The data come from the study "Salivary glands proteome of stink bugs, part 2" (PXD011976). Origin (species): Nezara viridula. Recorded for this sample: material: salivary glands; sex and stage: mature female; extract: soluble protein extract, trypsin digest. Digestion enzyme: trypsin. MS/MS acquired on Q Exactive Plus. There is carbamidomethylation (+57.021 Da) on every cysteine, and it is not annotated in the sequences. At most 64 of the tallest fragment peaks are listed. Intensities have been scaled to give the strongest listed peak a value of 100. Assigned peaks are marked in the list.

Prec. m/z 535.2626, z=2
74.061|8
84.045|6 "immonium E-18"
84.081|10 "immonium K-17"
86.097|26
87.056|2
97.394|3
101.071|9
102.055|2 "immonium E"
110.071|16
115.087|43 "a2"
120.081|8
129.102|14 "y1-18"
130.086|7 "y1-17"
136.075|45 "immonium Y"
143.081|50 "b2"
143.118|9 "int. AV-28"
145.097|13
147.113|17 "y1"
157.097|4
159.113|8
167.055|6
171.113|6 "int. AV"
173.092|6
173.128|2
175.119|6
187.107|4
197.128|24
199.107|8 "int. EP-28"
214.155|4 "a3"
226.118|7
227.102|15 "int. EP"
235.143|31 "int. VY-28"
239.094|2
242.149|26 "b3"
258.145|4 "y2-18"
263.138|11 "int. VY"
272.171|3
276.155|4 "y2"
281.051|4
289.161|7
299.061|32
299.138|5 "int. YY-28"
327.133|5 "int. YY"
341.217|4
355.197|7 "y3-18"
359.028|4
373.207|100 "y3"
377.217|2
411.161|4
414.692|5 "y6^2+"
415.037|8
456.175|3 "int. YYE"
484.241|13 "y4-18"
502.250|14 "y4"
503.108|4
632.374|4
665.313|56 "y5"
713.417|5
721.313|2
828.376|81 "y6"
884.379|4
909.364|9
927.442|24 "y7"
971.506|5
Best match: AAVYYEPEK
Conf.: secure, 99%
Modifications: none | Theoretical neutral mass: 1068.5128 Da | Error: -2.0 ppm | Bond coverage: 7 of 8 | Protein's organism: Nezara viridula | Measured neutral mass: 1068.511 Da